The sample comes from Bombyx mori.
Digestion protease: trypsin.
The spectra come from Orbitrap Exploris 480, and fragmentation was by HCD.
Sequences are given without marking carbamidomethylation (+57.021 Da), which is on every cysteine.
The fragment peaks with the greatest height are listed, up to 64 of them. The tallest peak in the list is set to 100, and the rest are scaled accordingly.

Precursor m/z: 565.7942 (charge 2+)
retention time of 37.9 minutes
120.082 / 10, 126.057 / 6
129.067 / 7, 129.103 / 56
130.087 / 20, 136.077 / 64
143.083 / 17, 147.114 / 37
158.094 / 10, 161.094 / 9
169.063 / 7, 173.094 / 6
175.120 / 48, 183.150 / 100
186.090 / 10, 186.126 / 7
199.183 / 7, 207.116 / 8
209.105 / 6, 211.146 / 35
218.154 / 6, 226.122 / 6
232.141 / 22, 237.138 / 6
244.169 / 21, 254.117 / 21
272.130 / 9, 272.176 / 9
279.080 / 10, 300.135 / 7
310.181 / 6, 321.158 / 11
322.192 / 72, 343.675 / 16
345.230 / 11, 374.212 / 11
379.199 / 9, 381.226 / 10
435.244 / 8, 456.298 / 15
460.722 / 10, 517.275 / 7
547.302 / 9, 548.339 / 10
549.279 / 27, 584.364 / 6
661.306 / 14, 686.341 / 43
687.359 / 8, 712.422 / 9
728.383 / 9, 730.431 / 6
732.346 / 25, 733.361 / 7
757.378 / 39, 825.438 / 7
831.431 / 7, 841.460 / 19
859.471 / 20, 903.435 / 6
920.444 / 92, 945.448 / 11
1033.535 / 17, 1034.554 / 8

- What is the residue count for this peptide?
  Its length is 9 residues.

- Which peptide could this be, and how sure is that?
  {"PIYAHNYPR": "high"}

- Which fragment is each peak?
    175.120 y1
  272.176 y2
  435.244 y3
  549.279 y4
  686.341 y5
  343.675 y5++
  757.378 y6
  379.199 y6++
  920.444 y7
  460.722 y7++
  1033.535 y8
  517.275 y8++
  211.146 b2
  374.212 b3
  158.094 y1-NH3
  183.150 a2
  209.105 internal AH
  136.077 Y immonium